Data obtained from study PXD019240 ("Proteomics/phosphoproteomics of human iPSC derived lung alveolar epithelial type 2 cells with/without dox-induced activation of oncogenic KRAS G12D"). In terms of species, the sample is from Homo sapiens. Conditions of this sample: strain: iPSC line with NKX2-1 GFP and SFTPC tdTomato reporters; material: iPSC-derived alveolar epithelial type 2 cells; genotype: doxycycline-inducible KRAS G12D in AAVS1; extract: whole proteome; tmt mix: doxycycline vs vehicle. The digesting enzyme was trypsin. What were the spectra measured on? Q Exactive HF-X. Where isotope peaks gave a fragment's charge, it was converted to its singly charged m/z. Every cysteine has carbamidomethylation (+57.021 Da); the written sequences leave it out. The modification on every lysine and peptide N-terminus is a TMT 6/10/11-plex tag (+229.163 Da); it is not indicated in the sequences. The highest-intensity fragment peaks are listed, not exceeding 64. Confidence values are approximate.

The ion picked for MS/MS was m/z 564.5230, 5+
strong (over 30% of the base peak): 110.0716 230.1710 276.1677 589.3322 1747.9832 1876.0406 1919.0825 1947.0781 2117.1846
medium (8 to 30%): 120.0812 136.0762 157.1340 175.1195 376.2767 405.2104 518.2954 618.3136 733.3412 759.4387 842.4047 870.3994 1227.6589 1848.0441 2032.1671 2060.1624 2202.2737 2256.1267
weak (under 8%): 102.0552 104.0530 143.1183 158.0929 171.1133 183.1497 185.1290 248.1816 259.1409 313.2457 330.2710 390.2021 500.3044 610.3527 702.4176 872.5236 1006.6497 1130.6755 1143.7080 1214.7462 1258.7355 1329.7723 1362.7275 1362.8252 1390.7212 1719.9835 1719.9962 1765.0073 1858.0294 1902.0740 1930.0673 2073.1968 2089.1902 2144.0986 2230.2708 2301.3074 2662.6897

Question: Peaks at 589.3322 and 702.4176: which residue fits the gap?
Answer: The match is leucine or isoleucine (L/I): gap 113.0854, residue mass 113.0841.

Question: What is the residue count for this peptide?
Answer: Residues: 18.

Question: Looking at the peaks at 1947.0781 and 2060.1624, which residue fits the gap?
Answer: The difference is 113.0843, which corresponds to leucine or isoleucine (L/I), residue mass 113.0841.

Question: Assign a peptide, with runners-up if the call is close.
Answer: CLDDHKYKQAIGIALETR
Match confidence: 99%

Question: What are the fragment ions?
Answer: 175.12 y1 +R | 276.17 y2 +T | 405.21 y3 +E | 518.30 y4 +L | 589.33 y5 +A | 702.42 y6 +I | 759.44 y7 +G | 872.52 y8 +I | 390.20 b1 +C | 618.31 b3 +LD | 733.34 b4 +D | 870.40 b5 +H | 1227.66 b6 +K | 1390.72 b7 +Y | 1747.98 b8 +K | 1876.04 b9 +Q | 1947.08 b10 +A | 2060.16 b11 +I | 2117.18 b12 +G | 2230.27 b13 +I | 2301.31 b14 +A | 158.09 y1-NH3 | 259.14 y2-NH3 | 1858.03 b9-H2O | 1930.07 b10-NH3 | 842.40 a5 | 1362.73 a7 | 1719.98 a8 | 1848.04 a9 | 1919.08 a10 | 2032.17 a11 | 2089.19 a12 | 2202.27 a13 | 143.12 IG-CO internal | 157.13 AI-CO internal | 171.11 IG internal | 185.13 AI internal | 610.35 DHK internal | 1006.65 KYKQ internal | 102.06 imm(E) | 110.07 imm(H) | 136.08 imm(Y) | 230.17 intact tag

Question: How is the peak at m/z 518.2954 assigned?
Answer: The signal at m/z 518.2954 is annotated y4: the last 4 residues (LETR), charge 1+.

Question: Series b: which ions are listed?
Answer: b1, b3, b4, b5, b6, b7, b8, b9, b10, b11, b12, b13 and b14.

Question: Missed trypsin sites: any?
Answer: Missed cleavages: 2; C-terminal to K6 and K8.